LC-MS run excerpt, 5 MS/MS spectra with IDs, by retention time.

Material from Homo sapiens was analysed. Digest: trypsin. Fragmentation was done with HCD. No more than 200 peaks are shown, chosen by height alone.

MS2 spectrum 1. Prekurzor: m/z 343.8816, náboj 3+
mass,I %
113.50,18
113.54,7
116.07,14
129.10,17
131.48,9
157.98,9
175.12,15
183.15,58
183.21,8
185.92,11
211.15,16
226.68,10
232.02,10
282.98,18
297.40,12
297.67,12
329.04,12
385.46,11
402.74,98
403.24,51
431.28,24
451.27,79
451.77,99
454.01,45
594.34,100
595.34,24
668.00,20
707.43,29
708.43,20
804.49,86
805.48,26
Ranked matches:
1. KPPIYKQR: secure
Precursor mass error: +9.6 ppm
Cleavages seen: 6 of 7
Assignments:
y1: 175.12
int. PI-CO: 183.15
int. PI: 211.15
y4^2: 297.67
y6^2: 402.74
y6^2 isotope: 403.24
y3: 431.28
y7^2: 451.27
y4: 594.34
y4 isotope: 595.34
y5: 707.43
y5 isotope: 708.43
y6: 804.49

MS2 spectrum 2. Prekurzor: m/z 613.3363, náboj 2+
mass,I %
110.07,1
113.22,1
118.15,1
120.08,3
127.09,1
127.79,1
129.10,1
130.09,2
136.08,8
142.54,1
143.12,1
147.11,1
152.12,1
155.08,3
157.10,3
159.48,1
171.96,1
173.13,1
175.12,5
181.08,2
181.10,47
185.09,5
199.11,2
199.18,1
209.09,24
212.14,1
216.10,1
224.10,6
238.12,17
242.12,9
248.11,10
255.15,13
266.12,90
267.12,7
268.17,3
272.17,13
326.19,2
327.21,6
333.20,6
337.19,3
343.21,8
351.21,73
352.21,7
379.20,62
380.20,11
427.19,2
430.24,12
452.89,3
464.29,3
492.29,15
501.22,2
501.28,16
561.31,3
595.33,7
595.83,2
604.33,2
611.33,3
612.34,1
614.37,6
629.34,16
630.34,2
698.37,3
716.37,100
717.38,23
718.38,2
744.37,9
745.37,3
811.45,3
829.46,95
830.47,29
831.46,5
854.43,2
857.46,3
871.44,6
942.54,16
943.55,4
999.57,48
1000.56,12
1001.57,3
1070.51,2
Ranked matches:
1. [Acetyl]-SPGIISQASAPR: secure
Precursor mass error: +9.6 ppm
Cleavages seen: 10 of 11
Assignments:
int. PG-CO: 127.09
int. PG: 155.08
y1: 175.12
a2: 199.11
b2-H2O: 209.09
int. SQ: 216.10
y2-NH3: 255.15
b3-H2O: 266.12
b3-H2O isotope: 267.12
int. PGI: 268.17
y2: 272.17
y3-NH3: 326.19
y3: 343.21
b4-H2O: 379.20
b4-H2O isotope: 380.20
y4: 430.24
b5-H2O: 492.29
y5: 501.28
precursor-H2O^2: 604.33
y6-H2O: 611.33
y6: 629.34
y7-H2O: 698.37
y7: 716.37
y7 isotope: 717.38
y7 2nd isotope: 718.38
y8-H2O: 811.45
y8: 829.46
y8 isotope: 830.47
y8 2nd isotope: 831.46
y9: 942.54
y9 isotope: 943.55
y10: 999.57
y10 isotope: 1000.56
y10 2nd isotope: 1001.57

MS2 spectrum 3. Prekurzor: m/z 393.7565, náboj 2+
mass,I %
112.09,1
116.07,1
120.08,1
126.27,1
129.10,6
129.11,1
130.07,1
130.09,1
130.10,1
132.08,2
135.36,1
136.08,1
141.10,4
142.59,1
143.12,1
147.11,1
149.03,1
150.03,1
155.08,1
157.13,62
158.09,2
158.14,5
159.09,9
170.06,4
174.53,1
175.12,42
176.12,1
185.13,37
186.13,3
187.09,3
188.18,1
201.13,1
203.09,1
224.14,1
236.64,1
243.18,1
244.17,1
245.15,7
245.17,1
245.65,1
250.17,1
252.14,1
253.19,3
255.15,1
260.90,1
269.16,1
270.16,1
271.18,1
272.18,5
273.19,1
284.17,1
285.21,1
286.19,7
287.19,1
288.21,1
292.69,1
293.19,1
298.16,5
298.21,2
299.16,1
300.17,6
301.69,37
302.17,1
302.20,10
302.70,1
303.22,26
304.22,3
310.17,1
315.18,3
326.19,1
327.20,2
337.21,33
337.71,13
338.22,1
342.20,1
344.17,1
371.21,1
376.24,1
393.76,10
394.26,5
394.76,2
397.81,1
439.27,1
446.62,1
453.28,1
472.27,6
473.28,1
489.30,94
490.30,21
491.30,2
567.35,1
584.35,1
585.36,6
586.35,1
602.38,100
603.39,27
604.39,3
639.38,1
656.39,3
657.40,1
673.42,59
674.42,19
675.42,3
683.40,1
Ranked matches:
1. LALWKR: secure
Precursor mass error: +9.2 ppm
Cleavages seen: 5 of 5
Assignments:
Imm-R-NH3: 112.09
a2: 157.13
y1-NH3: 158.09
a2 isotope: 158.14
Imm-W: 159.09
y1: 175.12
y1 isotope: 176.12
b2: 185.13
b2 isotope: 186.13
int. LW-CO: 272.18
y2-H2O: 285.21
y2-NH3: 286.19
y2-NH3 isotope: 287.19
b3: 298.21
int. LW: 300.17
y4^2: 301.69
y4^2 isotope: 302.20
y4^2 2nd isotope: 302.70
y2: 303.22
y2 isotope: 304.22
int. WK: 315.18
y5^2: 337.21
y5^2 isotope: 337.71
y5^2 2nd isotope: 338.22
int. ALW: 371.21
precursor^2: 393.76
precursor^2 isotope: 394.26
precursor^2 2nd isotope: 394.76
y3-NH3: 472.27
y3-NH3 isotope: 473.28
y3: 489.30
y3 isotope: 490.30
y3 2nd isotope: 491.30
y4-NH3: 585.36
y4: 602.38
y4 isotope: 603.39
y4 2nd isotope: 604.39
y5-NH3: 656.39
y5-NH3 isotope: 657.40
y5: 673.42
y5 isotope: 674.42
y5 2nd isotope: 675.42

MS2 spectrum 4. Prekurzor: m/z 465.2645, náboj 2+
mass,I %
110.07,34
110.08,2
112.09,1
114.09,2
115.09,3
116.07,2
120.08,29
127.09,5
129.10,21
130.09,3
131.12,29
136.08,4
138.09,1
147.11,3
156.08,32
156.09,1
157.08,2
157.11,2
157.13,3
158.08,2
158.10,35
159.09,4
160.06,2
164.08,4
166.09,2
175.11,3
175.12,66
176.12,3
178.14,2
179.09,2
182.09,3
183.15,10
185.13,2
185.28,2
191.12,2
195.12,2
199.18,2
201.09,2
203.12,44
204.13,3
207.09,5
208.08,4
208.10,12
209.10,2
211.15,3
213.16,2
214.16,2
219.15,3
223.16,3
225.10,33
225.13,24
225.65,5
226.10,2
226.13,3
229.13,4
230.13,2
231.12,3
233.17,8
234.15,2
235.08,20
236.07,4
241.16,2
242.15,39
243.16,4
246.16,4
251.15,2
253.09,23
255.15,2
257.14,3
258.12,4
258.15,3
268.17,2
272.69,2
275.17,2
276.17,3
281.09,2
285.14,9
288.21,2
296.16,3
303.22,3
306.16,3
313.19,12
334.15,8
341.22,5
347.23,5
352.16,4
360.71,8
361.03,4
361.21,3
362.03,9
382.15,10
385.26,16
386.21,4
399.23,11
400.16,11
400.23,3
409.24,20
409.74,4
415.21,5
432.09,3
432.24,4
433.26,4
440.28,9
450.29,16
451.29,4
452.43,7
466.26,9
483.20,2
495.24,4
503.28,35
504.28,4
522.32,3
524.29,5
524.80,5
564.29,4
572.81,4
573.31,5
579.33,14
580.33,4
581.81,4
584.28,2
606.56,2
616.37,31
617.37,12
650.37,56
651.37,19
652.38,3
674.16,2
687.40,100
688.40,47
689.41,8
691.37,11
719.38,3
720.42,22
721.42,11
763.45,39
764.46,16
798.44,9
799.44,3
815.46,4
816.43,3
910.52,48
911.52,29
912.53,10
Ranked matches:
1. IQAIAWAR isolated at M+1: probable
Cleavages seen: 7 of 7
Assignments:
Imm-R-NH3: 112.09
y1-H2O: 157.11
Imm-W: 159.09
y1: 175.12
y1 isotope: 176.12
a2: 214.16
b2-NH3: 225.13
b2-NH3 isotope: 226.13
y2-NH3: 229.13
b2: 242.15
b2 isotope: 243.16
y2: 246.16
b3-NH3: 296.16
b3: 313.19
y3-NH3: 415.21
y3: 432.24
y4: 503.28
y4 isotope: 504.28
y5: 616.37
y5 isotope: 617.37
y6: 687.40
y6 isotope: 688.40
y6 2nd isotope: 689.41
y7: 815.46

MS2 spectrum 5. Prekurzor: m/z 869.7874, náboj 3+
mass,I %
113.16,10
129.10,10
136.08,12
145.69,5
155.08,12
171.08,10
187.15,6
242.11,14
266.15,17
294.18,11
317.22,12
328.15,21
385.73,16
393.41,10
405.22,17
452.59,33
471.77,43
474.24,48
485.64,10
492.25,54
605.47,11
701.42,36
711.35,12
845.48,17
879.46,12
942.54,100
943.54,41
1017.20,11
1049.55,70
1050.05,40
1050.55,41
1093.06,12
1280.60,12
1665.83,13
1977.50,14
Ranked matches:
1. [Gln->pyro-Glu]-QPLTSPGSVSPSRDSSVPGSPSSIVAK: probable
Precursor mass error: +8.3 ppm
Cleavages seen: 7 of 26
Assignments:
y1-H2O: 129.10
int. PG: 155.08
int. SPG: 242.11
a3: 294.18
y3: 317.22
y8-H2O^2: 385.73
b4-H2O: 405.22
y10^2: 471.77
b5-H2O: 492.25
y7: 701.42
y9: 845.48
y18^2: 879.46
y10: 942.54
y10 isotope: 943.54
y22^2: 1049.55
y22^2 isotope: 1050.05
y22^2 2nd isotope: 1050.55
y23^2: 1093.06
b17: 1665.83